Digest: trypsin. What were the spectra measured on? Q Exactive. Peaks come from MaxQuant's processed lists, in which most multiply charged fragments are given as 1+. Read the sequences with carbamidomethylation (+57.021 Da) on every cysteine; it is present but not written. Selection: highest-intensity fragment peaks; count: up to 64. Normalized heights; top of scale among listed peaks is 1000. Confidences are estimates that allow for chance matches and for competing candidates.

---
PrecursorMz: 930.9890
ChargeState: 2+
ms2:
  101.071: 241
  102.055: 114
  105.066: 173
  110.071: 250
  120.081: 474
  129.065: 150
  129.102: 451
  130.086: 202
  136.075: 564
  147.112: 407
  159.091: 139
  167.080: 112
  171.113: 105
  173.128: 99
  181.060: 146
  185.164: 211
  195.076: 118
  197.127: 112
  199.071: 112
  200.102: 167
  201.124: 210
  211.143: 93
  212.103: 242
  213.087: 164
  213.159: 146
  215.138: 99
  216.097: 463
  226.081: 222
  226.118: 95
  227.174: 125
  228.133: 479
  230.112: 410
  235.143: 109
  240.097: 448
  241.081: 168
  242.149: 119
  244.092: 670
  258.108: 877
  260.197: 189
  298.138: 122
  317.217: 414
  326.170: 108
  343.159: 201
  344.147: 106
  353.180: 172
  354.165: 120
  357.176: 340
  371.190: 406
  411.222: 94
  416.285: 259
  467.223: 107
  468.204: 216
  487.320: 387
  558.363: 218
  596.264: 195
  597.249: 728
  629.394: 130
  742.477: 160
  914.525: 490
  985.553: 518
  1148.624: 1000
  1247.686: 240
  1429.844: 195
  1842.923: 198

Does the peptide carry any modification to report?
None.

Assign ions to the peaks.
147.112 (y(1) +K); 260.197 (y(2) +L); 317.217 (y(3) +G); 416.285 (y(4) +V); 487.320 (y(5) +A); 558.363 (y(6) +A); 629.394 (y(7) +A); 742.477 (y(8) +I); 914.525 (y(10) +GD); 985.553 (y(11) +A); 1148.624 (y(12) +Y); 1247.686 (y(13) +V); 258.108 (b(2) +QE); 371.190 (b(3) +I); 129.102 (y(1)-H2O); 130.086 (y(1)-NH3); 240.097 (b(2)-H2O); 241.081 (b(2)-NH3); 353.180 (b(3)-H2O); 354.165 (b(3)-NH3); 467.223 (b(4)-H2O); 468.204 (b(4)-NH3); 596.264 (b(5)-H2O); 597.249 (b(5)-NH3); 101.071 (a(1)); 230.112 (a(2)); 129.065 (AG internal); 171.113 (AV internal); 216.097 (NE-CO internal); 226.081 (NE-H2O internal); 228.133 (IN internal); 242.149 (AAV internal); 244.092 (NE internal); 343.159 (NEV internal); 357.176 (EIN internal); 102.055 (E immonium); 136.075 (Y immonium)

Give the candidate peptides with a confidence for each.
QEINEVYAGDIAAAVGLK
Probability: 99%